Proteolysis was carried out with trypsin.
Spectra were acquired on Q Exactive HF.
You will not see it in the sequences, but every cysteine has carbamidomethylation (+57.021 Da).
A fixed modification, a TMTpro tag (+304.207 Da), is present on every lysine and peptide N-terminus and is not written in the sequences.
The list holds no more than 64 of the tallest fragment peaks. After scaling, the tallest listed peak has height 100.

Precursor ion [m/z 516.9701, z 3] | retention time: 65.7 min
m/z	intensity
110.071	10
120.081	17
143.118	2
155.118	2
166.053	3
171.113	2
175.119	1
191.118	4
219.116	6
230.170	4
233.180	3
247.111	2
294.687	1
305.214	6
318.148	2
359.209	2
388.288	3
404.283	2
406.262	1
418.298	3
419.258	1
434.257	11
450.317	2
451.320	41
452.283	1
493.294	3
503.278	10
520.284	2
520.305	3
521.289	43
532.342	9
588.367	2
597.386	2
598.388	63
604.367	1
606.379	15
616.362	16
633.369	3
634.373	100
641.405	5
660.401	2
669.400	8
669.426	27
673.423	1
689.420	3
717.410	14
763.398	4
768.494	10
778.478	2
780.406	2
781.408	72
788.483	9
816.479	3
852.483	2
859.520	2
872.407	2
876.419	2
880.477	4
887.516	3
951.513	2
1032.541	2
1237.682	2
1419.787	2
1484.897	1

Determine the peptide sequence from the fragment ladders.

The 3+ precursor ion, m/z 516.9701, has neutral mass 1547.888 Da.

With water plus a proton (19.018) as the starting point, the y ladder from the C-terminus reads:
y1 451.320: +432.302 = K(+304.21)
y2 598.388: +147.068 = F
y3 669.426: +71.038 = A
y4 768.494: +99.068 = V
The last y ion falls 780.40 short of MH+, which corresponds to an open gap

From a start of one proton (1.007), the b ions read from the N-terminal end:
b1 434.257: +433.250 = E with the terminal +304.21
b2 521.289: +87.032 = S
b3 634.373: +113.084 = L/I
b4 781.408: +147.035 = M(+15.99)
b5 880.477: +99.069 = V
b6 951.513: +71.036 = A
What remains between the final b ion and the whole peptide (MH+, less water)? 579.37 = a mass that would fit F + K(+304.21)

The matched peptide is ESIM(+15.99)VAFK, calculated mass 1547.888 Da. These steps cannot tell L from I.

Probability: 99%
Peak annotations: 120.081 is imm F | 143.118 is int(VA-CO) | 171.113 is int(VA) | 219.116 is int(M(+15.99)V-CO) | 247.111 is int(M(+15.99)V) | 305.214 is intact tag | 318.148 is int(M(+15.99)VA) | 406.262 is a1 | 434.257 is b1 | 451.320 is y1 | 493.294 is a2 | 503.278 is b2-H2O | 521.289 is b2 | 598.388 is y2 | 606.379 is a3 | 616.362 is b3-H2O | 634.373 is b3 | 669.426 is y3 | 717.410 is b4-CH4SO | 763.398 is b4-H2O | 768.494 is y4 | 781.408 is b4 | 816.479 is b5-CH4SO | 852.483 is a5 | 880.477 is b5 | 887.516 is b6-CH4SO | 951.513 is b6